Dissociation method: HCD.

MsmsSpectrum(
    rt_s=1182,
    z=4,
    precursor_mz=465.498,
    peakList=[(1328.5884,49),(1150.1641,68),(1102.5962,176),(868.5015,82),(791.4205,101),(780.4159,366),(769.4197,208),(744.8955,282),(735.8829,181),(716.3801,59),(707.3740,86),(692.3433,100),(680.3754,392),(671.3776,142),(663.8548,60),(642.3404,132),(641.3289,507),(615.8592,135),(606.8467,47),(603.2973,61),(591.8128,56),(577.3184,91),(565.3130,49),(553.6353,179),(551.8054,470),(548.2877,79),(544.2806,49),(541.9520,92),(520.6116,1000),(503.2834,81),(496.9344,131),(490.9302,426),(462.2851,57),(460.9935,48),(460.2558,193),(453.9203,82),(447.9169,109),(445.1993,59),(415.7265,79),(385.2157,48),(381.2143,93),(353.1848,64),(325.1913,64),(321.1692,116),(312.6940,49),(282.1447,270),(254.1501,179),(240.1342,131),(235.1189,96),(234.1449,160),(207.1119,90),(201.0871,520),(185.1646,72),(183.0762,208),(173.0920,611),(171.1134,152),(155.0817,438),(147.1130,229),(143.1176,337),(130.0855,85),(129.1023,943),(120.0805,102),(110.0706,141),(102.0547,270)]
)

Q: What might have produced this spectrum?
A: EAVAEEKPHVKPYFSK (0.99)

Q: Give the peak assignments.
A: 102.0547 a1; 110.0706 Imm-H; 120.0805 Imm-F; 129.1023 y1-18; 130.0855 y1-17; 143.1176 internal-AV-28; 147.1130 y1; 171.1134 internal-AV; 173.0920 a2; 183.0762 b2-18; 201.0871 b2; 234.1449 y2; 235.1189 internal-PH; 282.1447 b3-18; 321.1692 y5^2+; 353.1848 b4-18; 381.2143 y3; 385.2157 y6^2+; 453.9203 y11^3+; 460.9935 parent-18^4+; 462.2851 internal-KPHV; 496.9344 y12^3+; 503.2834 y8^2+; 520.6116 y13^3+; 544.2806 y4; 551.8054 y9^2+; 553.6353 y14^3+; 577.3184 y15^3+; 606.8467 y10-18^2+; 615.8592 y10^2+; 641.3289 y5; 671.3776 y11-18^2+; 680.3754 y11^2+; 735.8829 y12-18^2+; 744.8955 y12^2+; 769.4197 y6; 780.4159 y13^2+; 868.5015 y7; 1102.5962 y9

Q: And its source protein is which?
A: Myosin light chain kinase, smooth muscle (MYLK, Q15746), residues 1798 to 1813.